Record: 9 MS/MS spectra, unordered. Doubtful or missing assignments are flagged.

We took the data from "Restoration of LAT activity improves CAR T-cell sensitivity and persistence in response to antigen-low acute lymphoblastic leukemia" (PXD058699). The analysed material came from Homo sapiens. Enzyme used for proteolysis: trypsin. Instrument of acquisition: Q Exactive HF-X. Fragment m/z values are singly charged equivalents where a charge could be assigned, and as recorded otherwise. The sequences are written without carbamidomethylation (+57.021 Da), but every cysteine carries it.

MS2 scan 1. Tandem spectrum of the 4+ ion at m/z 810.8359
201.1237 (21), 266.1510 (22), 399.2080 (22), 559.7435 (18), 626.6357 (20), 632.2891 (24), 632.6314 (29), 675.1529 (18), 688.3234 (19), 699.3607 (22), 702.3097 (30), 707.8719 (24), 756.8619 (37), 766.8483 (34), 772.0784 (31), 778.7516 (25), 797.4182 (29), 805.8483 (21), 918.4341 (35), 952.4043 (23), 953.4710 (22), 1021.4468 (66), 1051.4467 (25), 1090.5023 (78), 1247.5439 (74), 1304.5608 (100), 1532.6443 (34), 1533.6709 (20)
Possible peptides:
1. SLGYHGSSYS[Phospho]PEGVEPVS[Phospho]PVSS[Phospho]PSLTHDK: moderate
2. SLGYHGSSYS[Phospho]PEGVEPVS[Phospho]PVS[Phospho]SPSLTHDK: very low
The peaks do not settle the modification site.
Assigned peaks under the best match: 797.4182 = y7, 399.2080 = y7^2, 1051.4467 = y9, 1247.5439 = y11, 805.8483 = y14^2, 201.1237 = b2, 702.3097 = b7, 952.4043 = b9, 953.4710 = y9-98, 756.8619 = y14-98^2, 1021.4468 = b10-98, 559.7435 = b11-98^2, 1304.5608 = b13-98, 1532.6443 = b15-98, 766.8483 = b15-98^2

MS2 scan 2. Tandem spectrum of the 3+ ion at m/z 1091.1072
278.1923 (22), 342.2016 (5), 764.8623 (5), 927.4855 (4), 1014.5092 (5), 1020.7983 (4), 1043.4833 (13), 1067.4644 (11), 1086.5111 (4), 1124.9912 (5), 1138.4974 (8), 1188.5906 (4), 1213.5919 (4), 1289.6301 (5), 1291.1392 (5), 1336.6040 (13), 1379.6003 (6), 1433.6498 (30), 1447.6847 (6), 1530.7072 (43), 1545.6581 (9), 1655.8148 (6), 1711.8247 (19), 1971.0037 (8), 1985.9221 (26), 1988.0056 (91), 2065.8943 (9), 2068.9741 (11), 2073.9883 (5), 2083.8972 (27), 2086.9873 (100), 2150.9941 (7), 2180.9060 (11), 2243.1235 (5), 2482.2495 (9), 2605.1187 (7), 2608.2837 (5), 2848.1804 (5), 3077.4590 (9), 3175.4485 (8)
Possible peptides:
1. LLDES[Phospho]ESAAS[Phospho]SRAPS[Phospho]PPPTASNSSNSQSEK: very low
2. LLDES[Phospho]ESAASS[Phospho]RAPS[Phospho]PPPTASNSSNSQSEK: very low
3. LLDESES[Phospho]AAS[Phospho]SRAPS[Phospho]PPPTASNSSNSQSEK: very low
4. LLDESES[Phospho]AASS[Phospho]RAPS[Phospho]PPPTASNSSNSQSEK: very low
The peaks do not settle the modification site.
Assigned peaks under the best match: 1067.4644 = y10, 1138.4974 = y11, 1336.6040 = y13, 1433.6498 = y14, 1530.7072 = y15, 342.2016 = b3, 1124.9912 = y22-98^2, 1379.6003 = b13-98

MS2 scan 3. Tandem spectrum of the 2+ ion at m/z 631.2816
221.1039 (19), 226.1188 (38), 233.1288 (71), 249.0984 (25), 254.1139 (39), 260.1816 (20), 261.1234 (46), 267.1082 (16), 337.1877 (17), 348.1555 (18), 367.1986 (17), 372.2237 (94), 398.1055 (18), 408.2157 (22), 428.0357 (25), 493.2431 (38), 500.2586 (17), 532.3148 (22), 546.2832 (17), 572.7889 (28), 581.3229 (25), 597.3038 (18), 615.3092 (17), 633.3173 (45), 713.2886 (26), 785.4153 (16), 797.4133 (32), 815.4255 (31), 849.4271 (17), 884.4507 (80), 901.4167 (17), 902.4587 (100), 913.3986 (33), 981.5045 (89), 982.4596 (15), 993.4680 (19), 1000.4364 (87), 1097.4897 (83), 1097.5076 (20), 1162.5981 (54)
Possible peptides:
1. YPSS[Phospho]ISSSPQK at M+1: low
2. YPSSIS[Phospho]SSPQK at M+1: low
The peaks do not settle the modification site.
Assigned peaks under the best match: 372.2237 = y3, 546.2832 = y5, 633.3173 = y6, 913.3986 = y8, 1000.4364 = y9, 1097.4897 = y10, 261.1234 = b2, 348.1555 = b3, 615.3092 = y6-18, 815.4255 = y8-98, 408.2157 = y8-98^2, 902.4587 = y9-98, 500.2586 = y10-98^2, 233.1288 = a2, 226.1188 = PQ internal

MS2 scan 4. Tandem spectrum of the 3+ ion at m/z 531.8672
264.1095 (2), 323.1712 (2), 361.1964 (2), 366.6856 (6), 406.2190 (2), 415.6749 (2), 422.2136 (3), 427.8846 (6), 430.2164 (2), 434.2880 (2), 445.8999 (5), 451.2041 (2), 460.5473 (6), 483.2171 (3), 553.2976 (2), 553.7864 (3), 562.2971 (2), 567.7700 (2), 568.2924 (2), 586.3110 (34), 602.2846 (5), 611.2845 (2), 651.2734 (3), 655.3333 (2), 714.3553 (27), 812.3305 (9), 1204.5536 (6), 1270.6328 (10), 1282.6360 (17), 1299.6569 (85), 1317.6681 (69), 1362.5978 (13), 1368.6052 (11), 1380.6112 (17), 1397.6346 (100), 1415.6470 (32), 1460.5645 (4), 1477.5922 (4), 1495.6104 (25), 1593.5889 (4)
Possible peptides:
1. GHS[Phospho]RS[Phospho]RS[Phospho]PQWR: high
Formula: C56H91N24O25P3; Share of listed intensity explained: 9%
Assigned peaks: 361.1964 = y2, 586.3110 = y4, 655.3333 = y5-98, 406.2190 = y6-98^2, 567.7700 = y8-98^2, 651.2734 = y9-98^2, 264.1095 = b3-98, 1593.5889 = precursor

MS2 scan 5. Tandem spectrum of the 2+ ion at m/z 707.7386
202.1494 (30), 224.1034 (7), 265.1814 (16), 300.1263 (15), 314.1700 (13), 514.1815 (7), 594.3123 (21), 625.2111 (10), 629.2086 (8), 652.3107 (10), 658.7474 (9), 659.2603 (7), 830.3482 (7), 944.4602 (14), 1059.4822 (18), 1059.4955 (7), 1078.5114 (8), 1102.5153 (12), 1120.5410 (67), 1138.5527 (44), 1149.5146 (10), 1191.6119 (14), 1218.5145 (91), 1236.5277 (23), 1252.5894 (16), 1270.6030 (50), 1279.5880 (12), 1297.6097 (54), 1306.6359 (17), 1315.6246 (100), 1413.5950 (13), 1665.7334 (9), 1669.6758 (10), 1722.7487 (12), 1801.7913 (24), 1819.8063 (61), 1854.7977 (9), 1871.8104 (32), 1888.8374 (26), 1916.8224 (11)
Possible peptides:
1. S[Phospho]RSY[Phospho]S[Phospho]PAHNR: very low
2. S[Phospho]RS[Phospho]YS[Phospho]PAHNR: very low
3. S[Phospho]RS[Phospho]Y[Phospho]SPAHNR: very low
The peaks do not settle the modification site.
Assigned peaks under the best match: 594.3123 = y5, 1149.5146 = y9-98, 658.7474 = precursor-98^2

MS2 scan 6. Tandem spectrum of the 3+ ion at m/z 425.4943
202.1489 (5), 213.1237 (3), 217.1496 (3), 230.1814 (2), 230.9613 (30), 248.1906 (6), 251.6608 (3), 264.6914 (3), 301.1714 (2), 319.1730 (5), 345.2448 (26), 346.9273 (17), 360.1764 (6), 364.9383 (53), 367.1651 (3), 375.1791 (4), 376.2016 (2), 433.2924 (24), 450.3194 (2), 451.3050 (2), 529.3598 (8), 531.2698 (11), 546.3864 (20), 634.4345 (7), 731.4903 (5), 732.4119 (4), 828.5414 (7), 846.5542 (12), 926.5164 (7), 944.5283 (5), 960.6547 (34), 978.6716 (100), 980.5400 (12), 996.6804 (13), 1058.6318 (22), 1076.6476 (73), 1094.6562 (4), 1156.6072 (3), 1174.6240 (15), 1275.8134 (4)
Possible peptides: unidentified

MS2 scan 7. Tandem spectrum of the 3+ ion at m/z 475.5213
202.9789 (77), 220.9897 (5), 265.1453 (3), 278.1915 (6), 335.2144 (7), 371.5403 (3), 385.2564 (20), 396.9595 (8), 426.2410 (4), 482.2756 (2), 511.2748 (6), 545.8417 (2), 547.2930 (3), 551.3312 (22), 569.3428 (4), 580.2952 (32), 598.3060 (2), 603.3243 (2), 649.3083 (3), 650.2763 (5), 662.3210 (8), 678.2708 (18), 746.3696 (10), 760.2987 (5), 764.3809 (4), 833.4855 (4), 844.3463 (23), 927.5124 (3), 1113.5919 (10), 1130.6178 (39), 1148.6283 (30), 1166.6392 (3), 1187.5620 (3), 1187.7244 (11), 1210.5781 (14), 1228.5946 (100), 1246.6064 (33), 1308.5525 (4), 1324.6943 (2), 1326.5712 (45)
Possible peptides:
1. S[Phospho]RERS[Phospho]PS[Phospho]PLR: high
Formula: C48H88N19O25P3; Share of listed intensity explained: 17%
Assigned peaks: 385.2564 = y3, 649.3083 = y5, 551.3312 = y5-98, 580.2952 = y9-98^2, 511.2748 = b4-98, 678.2708 = b5-98

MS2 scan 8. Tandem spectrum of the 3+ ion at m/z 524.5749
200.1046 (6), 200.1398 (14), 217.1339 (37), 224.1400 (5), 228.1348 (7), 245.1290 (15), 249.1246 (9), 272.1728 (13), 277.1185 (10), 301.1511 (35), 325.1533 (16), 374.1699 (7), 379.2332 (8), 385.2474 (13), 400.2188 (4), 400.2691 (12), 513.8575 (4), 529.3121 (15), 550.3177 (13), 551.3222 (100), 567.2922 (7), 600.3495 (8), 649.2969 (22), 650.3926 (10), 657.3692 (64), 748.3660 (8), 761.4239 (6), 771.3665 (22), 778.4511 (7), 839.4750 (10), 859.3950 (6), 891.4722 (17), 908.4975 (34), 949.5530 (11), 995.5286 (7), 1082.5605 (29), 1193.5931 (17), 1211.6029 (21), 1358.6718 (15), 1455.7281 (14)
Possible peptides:
1. PFESSSS[Phospho]IGAEKPR: low
2. PFESSS[Phospho]SIGAEKPR: very low
3. PFESS[Phospho]SSIGAEKPR: very low
4. PFES[Phospho]SSSIGAEKPR: very low
The peaks do not settle the modification site.
Assigned peaks under the best match: 272.1728 = y2, 400.2691 = y3, 529.3121 = y4, 600.3495 = y5, 657.3692 = y6, 245.1290 = b2, 374.1699 = b3, 839.4750 = y8-98, 217.1339 = a2

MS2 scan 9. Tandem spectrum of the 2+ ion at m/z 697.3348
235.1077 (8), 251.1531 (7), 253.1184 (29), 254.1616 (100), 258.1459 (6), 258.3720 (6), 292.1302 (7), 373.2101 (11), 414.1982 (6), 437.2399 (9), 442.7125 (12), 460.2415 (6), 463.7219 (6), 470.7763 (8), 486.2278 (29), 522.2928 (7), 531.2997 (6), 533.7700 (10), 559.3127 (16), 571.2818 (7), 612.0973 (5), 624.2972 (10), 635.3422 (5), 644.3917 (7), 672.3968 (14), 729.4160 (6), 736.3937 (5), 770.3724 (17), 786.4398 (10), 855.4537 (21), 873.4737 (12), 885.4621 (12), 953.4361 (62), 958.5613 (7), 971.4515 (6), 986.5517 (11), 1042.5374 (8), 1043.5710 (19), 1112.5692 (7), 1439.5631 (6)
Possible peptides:
1. RPHS[Phospho]VIGGSLGSF: very high
Formula: C58H93N18O20P; Share of listed intensity explained: 80%; Cleavage: one end was not made by the enzyme
Assigned peaks: 253.1184 = y2, 624.2972 = y7, 254.1616 = b2, 770.3724 = b6, 414.1982 = b7^2, 442.7125 = b8^2, 971.4515 = b9, 486.2278 = b9^2, 571.2818 = b11^2, 235.1077 = y2-18, 292.1302 = y3-18, 1042.5374 = y11-98, 373.2101 = b3-18, 460.2415 = b4-98, 559.3127 = b5-98, 672.3968 = b6-98, 729.4160 = b7-98, 786.4398 = b8-98, 873.4737 = b9-98, 953.4361 = b9-18, 437.2399 = b9-98^2, 986.5517 = b10-98, 533.7700 = b10-18^2, 1043.5710 = b11-98, 522.2928 = b11-98^2, 258.1459 = GSL internal